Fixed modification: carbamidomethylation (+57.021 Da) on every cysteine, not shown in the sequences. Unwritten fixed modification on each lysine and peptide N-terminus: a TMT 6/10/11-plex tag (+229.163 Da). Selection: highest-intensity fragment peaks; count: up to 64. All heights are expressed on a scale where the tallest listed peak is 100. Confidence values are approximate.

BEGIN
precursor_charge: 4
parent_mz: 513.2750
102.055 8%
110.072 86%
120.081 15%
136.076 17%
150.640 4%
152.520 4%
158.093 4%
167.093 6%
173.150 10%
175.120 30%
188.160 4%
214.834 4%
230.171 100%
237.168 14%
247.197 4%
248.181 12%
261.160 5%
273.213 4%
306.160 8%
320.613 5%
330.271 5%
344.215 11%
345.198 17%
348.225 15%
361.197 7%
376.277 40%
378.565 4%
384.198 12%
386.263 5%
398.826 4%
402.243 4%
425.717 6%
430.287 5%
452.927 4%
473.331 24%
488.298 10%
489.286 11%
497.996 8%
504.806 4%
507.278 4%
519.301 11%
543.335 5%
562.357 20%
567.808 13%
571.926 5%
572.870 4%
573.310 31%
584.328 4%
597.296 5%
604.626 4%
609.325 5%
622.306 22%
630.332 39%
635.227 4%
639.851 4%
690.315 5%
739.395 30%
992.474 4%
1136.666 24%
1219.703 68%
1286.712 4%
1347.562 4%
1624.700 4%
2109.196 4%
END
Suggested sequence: DIDGHM[Oxidation]VNLDKYR
Match confidence: firm
Molecular formula: C83[13C]8H146N22[15N]2O27S | Calculated monoisotopic mass: 2049.0719 Da | Error: -0.5 ppm | Bond coverage: 8 of 12 | Taxon: Homo sapiens | Observed mass: 2049.071 Da | Residues whose order the peaks leave open: I2-D3, N8-D10, K11-Y12
Fragment matches: 175.120 is y1 | 348.225 is y3²⁺ | 519.301 is y6²⁺ | 1136.666 is y7 | 739.395 is y10²⁺ | 345.198 is b1 | 573.310 is b3 | 630.332 is b4 | 384.198 is b5²⁺ | 158.093 is y1-NH3 | 1219.703 is y8-CH4SO | 430.287 is a2 | 110.072 is immonium H | 136.076 is immonium Y | 230.171 is whole tag

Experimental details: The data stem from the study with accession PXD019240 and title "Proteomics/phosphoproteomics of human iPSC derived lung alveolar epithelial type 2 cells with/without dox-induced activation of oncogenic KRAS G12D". The sample is from Homo sapiens. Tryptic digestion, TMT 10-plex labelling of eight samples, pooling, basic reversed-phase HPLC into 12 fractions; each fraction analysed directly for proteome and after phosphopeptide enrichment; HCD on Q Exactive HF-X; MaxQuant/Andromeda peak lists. Sample conditions: strain: iPSC line with NKX2-1 GFP and SFTPC tdTomato reporters; material: iPSC-derived alveolar epithelial type 2 cells; genotype: doxycycline-inducible KRAS G12D in AAVS1; extract: whole proteome; tmt mix: doxycycline vs vehicle. Digestion protease: trypsin. The instrument used was Q Exactive HF-X. Charge deconvolution was applied to those fragments whose charge was readable.